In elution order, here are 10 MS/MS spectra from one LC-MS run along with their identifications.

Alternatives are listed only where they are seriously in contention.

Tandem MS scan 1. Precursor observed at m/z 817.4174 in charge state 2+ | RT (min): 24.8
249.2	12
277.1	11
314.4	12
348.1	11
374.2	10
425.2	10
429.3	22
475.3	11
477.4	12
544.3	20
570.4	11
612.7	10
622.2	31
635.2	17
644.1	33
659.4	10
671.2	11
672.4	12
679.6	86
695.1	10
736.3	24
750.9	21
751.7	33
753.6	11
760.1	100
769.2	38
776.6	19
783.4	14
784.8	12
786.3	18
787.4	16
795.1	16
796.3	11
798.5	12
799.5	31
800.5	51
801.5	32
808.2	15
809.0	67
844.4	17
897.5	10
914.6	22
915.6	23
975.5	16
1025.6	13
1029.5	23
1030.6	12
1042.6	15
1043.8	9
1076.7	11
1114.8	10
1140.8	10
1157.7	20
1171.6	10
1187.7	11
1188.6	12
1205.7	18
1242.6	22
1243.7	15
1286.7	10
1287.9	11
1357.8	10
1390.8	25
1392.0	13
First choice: YLAEQNQQTEGKKP
Estimated confidence: confident, 99%
Competing matches: none
Mass error: +5.8 ppm
Cleavages seen: 11 of 13
Order not shown by the fragments: G11-K12
Fragment assignments:
- a2, 249.2
- b2, 277.1
- b3, 348.1
- y4, 429.3
- b4, 477.4
- y11^2, 644.1
- y6, 659.4
- y12^2, 679.6
- y13^2, 736.3
- b13^2, 760.1
- y8-H2O, 897.5
- y8, 915.6
- b8, 975.5
- y9, 1029.5
- y9 13C, 1030.6
- b9, 1076.7
- y10, 1157.7
- b10-H2O, 1187.7
- b10-NH3, 1188.6
- b10, 1205.7
- y11, 1286.7
- y12, 1357.8
- b12, 1390.8

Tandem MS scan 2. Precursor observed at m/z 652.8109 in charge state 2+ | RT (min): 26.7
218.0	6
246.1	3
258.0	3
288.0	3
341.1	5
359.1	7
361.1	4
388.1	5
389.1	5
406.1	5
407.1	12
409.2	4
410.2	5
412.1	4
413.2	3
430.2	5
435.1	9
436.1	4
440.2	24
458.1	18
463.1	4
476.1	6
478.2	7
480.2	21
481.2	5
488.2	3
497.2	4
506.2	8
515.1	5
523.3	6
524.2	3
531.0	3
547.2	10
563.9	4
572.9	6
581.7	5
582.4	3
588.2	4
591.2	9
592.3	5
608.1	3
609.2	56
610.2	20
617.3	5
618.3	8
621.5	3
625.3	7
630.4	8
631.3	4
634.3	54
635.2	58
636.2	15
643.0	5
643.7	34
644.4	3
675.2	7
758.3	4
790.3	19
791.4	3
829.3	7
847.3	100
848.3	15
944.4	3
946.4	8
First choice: AADTVGDGAADSVR
Estimated confidence: confident, 99%
Competing matches: none
Mass error: +5.2 ppm
Cleavages seen: 10 of 13
Order not shown by the fragments: A2-D3, S12-R14
Fragment assignments:
- b3, 258.0
- b4-H2O, 341.1
- b4, 359.1
- y3, 361.1
- a5, 430.2
- b5-H2O, 440.2
- b5, 458.1
- y4, 476.1
- b6-H2O, 497.2
- b6, 515.1
- y5, 547.2
- y13^2, 617.3
- y6, 618.3
- b7, 630.4
- b7 13C, 631.3
- precursor-H2O^2, 643.7
- y7, 675.2
- b9, 758.3
- y8, 790.3
- y8 13C, 791.4
- y9, 847.3
- y9 13C, 848.3
- b11, 944.4
- y10, 946.4

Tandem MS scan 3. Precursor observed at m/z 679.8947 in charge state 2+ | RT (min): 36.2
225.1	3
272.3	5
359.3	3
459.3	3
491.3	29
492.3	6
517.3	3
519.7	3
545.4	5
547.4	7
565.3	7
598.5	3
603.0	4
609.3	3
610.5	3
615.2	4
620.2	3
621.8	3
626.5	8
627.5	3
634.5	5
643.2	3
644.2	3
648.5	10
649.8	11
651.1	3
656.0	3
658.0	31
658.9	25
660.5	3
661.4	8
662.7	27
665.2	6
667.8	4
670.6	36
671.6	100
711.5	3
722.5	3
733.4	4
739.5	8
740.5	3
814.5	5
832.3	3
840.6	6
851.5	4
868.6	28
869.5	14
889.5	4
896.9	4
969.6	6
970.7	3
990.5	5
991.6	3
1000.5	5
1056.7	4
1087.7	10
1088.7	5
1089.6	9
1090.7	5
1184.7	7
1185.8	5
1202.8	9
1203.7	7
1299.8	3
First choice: RIVTGVLETSQR
Estimated confidence: confident, 99%
Competing matches: none
Mass error: +5.2 ppm
Cleavages seen: 9 of 11
Order not shown by the fragments: G5-V6, Q11-R12
Fragment assignments:
- y4, 491.3
- y4 13C, 492.3
- y10^2, 545.4
- a6, 598.5
- b6, 626.5
- b6 13C, 627.5
- precursor-H2O^2, 670.6
- a7, 711.5
- b7-NH3, 722.5
- y6, 733.4
- b7, 739.5
- b7 13C, 740.5
- y7-H2O, 814.5
- a8, 840.6
- b8-NH3, 851.5
- b8, 868.6
- b8 13C, 869.5
- y8, 889.5
- b9, 969.6
- b9 13C, 970.7
- y9, 990.5
- y9 13C, 991.6
- b10, 1056.7
- y10, 1089.6
- y10 13C, 1090.7
- y11, 1202.8
- y11 13C, 1203.7

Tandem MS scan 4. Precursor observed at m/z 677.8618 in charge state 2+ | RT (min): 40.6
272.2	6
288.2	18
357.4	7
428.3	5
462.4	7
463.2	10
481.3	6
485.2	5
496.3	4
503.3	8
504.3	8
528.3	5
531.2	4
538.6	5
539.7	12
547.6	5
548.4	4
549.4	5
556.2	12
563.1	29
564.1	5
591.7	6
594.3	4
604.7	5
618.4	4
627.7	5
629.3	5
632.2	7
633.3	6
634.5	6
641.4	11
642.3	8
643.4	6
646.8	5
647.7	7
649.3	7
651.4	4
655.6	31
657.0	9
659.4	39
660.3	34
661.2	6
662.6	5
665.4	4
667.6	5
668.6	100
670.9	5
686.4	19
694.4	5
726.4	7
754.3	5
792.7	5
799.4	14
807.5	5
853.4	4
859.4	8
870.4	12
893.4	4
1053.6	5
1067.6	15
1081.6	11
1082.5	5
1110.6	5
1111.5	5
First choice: YLAHALGPEDIR
Estimated confidence: confident, 99%
Competing matches: none
Mass error: +3.6 ppm
Cleavages seen: 7 of 11
Order not shown by the fragments: Y1-L2, P8-D10, I11-R12
Fragment assignments:
- y2, 288.2
- b4, 485.2
- y9^2, 504.3
- a5, 528.3
- y10^2, 539.7
- b5, 556.2
- y5, 629.3
- a6, 641.4
- b6-H2O, 651.4
- precursor-H2O^2, 668.6
- y6, 686.4
- b7, 726.4
- y7, 799.4
- y8-NH3, 853.4
- y8, 870.4
- b10, 1067.6

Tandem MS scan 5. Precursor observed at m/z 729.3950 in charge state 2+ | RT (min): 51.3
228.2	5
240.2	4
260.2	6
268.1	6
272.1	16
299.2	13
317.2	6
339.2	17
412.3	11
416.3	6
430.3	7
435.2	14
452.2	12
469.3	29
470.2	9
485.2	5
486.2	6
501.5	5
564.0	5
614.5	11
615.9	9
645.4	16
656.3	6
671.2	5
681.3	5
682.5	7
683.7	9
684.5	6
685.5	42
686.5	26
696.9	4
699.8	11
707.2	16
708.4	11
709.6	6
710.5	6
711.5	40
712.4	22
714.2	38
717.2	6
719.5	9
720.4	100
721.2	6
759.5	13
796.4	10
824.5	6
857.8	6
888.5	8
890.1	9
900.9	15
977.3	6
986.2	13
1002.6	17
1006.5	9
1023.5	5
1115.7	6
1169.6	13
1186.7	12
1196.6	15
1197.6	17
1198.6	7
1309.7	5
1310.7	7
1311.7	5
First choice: QTLLNENPLYPR
Estimated confidence: confident, 99%
Competing matches: none
Mass error: +5.5 ppm
Cleavages seen: 7 of 11
Order not shown by the fragments: Q1-L3, P8-L9, P11-R12
Fragment assignments:
- y2, 272.1
- y3, 435.2
- y5, 645.4
- b6-H2O, 681.3
- b6-NH3, 682.5
- precursor-H2O^2, 720.4
- y6, 759.5
- b7-NH3, 796.4
- y7, 888.5
- y8, 1002.6
- b9-NH3, 1006.5
- b9, 1023.5
- y9, 1115.7
- b10-NH3, 1169.6
- b10, 1186.7

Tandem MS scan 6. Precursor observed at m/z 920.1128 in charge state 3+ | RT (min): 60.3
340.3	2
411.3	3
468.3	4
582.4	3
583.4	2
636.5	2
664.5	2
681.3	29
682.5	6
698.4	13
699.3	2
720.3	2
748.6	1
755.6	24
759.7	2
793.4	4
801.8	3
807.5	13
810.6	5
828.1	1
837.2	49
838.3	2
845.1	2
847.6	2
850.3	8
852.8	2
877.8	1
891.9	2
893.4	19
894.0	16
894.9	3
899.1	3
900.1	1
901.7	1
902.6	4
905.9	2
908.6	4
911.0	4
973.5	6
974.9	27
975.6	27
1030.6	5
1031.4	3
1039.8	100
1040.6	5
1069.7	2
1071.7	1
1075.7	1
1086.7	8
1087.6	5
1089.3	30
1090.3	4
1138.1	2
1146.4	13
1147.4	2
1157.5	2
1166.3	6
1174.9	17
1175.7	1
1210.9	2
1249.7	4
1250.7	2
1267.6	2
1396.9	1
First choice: [Gln->pyro-Glu]-QVEAGNVEYLYNPELATNQHINMK
Estimated confidence: fairly confident, 90%
Competing matches: none
Mass error: +3.5 ppm
Cleavages seen: 11 of 23
Order not shown by the fragments: Q1-V2, P13-K24
Fragment assignments:
- b3, 340.3
- b4, 411.3
- b5, 468.3
- b6, 582.4
- b7, 681.3
- y12^2, 698.4
- y13^2, 755.6
- b8-NH3, 793.4
- y21^3, 807.5
- b8, 810.6
- y14^2, 837.2
- y22^3, 850.3
- y15^2, 893.4
- b9, 973.5
- y16^2, 974.9
- y17-H2O^2, 1030.6
- y17^2, 1039.8
- b10, 1086.7
- b10 13C, 1087.6
- y18^2, 1089.3
- y19^2, 1146.4
- y20^2, 1174.9
- b11, 1249.7
- b11 13C, 1250.7

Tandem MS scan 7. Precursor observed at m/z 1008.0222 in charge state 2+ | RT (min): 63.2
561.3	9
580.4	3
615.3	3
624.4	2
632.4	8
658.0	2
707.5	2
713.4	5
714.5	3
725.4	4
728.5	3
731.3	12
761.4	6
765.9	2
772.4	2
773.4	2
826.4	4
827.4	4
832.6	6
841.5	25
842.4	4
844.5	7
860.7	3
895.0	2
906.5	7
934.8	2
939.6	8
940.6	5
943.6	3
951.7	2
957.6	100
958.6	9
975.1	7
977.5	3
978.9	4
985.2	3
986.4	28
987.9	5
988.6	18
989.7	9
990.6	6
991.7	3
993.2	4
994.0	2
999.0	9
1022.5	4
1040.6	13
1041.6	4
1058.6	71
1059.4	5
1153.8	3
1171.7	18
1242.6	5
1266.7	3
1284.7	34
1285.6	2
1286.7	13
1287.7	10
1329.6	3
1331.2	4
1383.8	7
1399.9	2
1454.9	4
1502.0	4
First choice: GFEPNSVLLTPVEAPSAMR
Estimated confidence: confident, 99%
Competing matches: none
Mass error: +5.2 ppm
Cleavages seen: 7 of 18
Order not shown by the fragments: G1-E3, P4-V7, P11-V12, E13-A14, P15-R19
Fragment assignments:
- y5, 561.3
- b6-NH3, 615.3
- b7-H2O, 713.4
- b7-H2O 13C, 714.5
- b7, 731.3
- y7, 761.4
- b8-H2O, 826.4
- y16^2, 841.5
- b8, 844.5
- y9, 957.6
- y9 13C, 958.6
- precursor-H2O^2, 999.0
- b10-H2O or y10-H2O, 1040.6
- y10, 1058.6
- y10 13C, 1059.4
- y11, 1171.7
- y12-H2O, 1266.7
- y12, 1284.7
- y12 13C, 1285.6
- b14, 1454.9

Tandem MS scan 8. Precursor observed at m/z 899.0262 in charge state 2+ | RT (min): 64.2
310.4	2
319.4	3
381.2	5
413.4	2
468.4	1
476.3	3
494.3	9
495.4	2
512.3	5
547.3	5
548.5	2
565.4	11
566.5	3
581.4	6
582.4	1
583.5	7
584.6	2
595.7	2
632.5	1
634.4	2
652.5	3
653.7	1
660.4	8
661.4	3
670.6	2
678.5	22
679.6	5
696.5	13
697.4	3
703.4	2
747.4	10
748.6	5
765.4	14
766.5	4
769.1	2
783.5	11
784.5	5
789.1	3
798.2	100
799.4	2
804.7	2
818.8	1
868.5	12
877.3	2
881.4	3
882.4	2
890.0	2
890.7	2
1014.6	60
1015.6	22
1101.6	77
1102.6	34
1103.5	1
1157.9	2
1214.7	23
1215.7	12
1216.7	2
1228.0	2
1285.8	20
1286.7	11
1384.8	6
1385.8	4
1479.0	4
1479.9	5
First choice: TTPIVAISPLTAEAITAK
Estimated confidence: confident, 99%
Competing matches: none
Mass error: +4.6 ppm
Cleavages seen: 9 of 17
Order not shown by the fragments: P3-I4, P9-T11, E13-I15, T16-K18
Fragment assignments:
- y3, 319.4
- b5-H2O, 494.3
- b5-H2O 13C, 495.4
- b5, 512.3
- b6-H2O, 565.4
- b6-H2O 13C, 566.5
- y6, 632.5
- y13-H2O^2, 634.4
- b7-H2O, 678.5
- b7-H2O 13C, 679.6
- b7, 696.5
- b7 13C, 697.4
- y7, 703.4
- b8-H2O, 765.4
- b8-H2O 13C, 766.5
- b8, 783.5
- b8 13C, 784.5
- y16-H2O^2, 789.1
- y16^2, 798.2
- precursor-H2O^2, 890.0
- y10, 1014.6
- y10 13C, 1015.6
- y11, 1101.6
- y11 13C, 1102.6
- y12, 1214.7
- y12 13C, 1215.7
- y13, 1285.8
- y13 13C, 1286.7
- y14, 1384.8
- y14 13C, 1385.8
- b15, 1479.0
- y15-H2O, 1479.9

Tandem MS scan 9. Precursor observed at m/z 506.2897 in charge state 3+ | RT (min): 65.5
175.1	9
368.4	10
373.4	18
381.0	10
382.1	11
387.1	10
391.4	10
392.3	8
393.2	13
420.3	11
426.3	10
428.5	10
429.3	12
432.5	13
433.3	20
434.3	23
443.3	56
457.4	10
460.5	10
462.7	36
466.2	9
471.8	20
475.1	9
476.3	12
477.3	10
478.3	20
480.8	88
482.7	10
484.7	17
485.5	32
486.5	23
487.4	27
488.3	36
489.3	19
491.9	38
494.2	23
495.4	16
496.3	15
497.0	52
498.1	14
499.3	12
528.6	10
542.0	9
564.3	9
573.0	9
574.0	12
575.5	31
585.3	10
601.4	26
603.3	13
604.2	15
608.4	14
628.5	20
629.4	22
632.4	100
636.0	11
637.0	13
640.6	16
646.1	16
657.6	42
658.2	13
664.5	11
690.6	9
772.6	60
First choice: LLSTLDELGIDSLK
Estimated confidence: fairly confident, 90%
Competing matches: none
Mass error: +5.1 ppm
Cleavages seen: 6 of 13
Order not shown by the fragments: S3-L5, D6-E7, D11-K14
Fragment assignments:
- y7^2, 373.4
- b7^2, 387.1
- b8^2, 443.3
- y4, 462.7
- y9^2, 495.4
- b5 or b10^2, 528.6
- y5, 575.5
- y6, 632.4
- y12^2, 646.1
- b7, 772.6

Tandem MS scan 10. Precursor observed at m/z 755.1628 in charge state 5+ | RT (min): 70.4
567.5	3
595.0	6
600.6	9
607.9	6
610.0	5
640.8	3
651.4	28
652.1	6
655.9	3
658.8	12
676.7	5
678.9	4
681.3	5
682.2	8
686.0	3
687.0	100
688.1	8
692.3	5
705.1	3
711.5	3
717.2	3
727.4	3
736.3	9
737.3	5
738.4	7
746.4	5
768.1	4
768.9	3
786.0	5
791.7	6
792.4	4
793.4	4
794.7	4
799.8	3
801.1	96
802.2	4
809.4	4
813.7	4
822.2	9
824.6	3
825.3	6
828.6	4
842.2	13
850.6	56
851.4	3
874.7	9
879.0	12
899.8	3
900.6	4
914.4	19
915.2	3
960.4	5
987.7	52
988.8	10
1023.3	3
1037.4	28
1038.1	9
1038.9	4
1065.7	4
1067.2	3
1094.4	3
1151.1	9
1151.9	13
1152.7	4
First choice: LFLMAGDQKVEHLNDDFVGGNVASDDADPEHLFR
Estimated confidence: fairly confident, 90%
Competing matches: none
Mass error: +3.7 ppm
Cleavages seen: 7 of 33
Order not shown by the fragments: L1-D16, G20-N21, S24-R34
Fragment assignments:
- y17^3, 600.6
- y11^2, 651.4
- b17^3, 658.8
- y12^2, 687.0
- y13^2, 736.3
- b22^3, 801.1
- y15^2, 822.2
- y16^2, 850.6
- b16^2, 914.4
- b17^2, 987.7
- b18^2, 1037.4
- b21^2 or b32^3, 1151.1

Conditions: The sample was taken from Acidithiobacillus caldus. Recorded for this sample: strain: DSM 8584; genome: GCF_000175575.2; setting: axenic continuous culture, 38 °C; medium: Mackintosh basal salt medium with 5 mM potassium tetrathionate, pH 2.0. Digested with trypsin. Fragment spectra were generated by CID and measured on LTQ Orbitrap Elite. Fragment tolerance: 0.5 m/z.